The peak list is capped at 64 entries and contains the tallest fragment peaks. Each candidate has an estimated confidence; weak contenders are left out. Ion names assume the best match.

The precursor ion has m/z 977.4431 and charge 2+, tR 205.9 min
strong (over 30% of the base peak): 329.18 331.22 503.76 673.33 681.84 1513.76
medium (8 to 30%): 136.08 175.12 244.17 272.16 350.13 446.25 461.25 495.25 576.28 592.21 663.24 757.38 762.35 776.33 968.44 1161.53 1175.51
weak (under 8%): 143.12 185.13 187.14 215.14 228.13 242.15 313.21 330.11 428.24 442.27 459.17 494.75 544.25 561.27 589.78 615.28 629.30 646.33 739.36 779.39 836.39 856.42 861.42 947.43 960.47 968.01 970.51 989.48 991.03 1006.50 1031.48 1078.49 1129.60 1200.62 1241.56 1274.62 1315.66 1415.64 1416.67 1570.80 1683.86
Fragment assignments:
* 175.12 = y1
* 331.22 = y2
* 446.25 = y3
* 561.27 = y4
* 779.39 = y6
* 1006.50 = y8
* 503.76 = y8++
* 589.78 = y10++
* 646.33 = y11++
* 681.84 = y12++
* 739.36 = y13++
* 856.42 = y15++
* 330.11 = b3
* 592.21 = b5
* 663.24 = b6
* 776.33 = b7
* 1175.51 = b11
* 313.21 = y2-H2O
* 428.24 = y3-H2O
* 544.25 = y4-NH3
* 615.28 = y5-NH3
* 762.35 = y6-NH3
* 861.42 = y7-NH3
* 989.48 = y8-NH3
* 494.75 = y8-H2O++
* 495.25 = y8-NH3++
* 1161.53 = y10-NH3
* 1274.62 = y11-NH3
* 673.33 = y12-NH3++
* 459.17 = b4-H2O
* 968.44 = parent-H2O++
* 185.13 = internal AL
* 228.13 = internal QV
* 242.15 = internal ALG
* 350.13 = internal SFD
Candidates, best first:
1. C[Pyro-carbamidomethyl]VSFDALGDQVFADDRR - 70%
Observed mass: 1952.872 Da

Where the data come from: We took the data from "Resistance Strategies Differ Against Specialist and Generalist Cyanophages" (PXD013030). Experimental condition: organism: Synechococcus; treatment: cyanophage infection. The digesting enzyme was trypsin. Data were collected with HCD fragmentation on Q Exactive.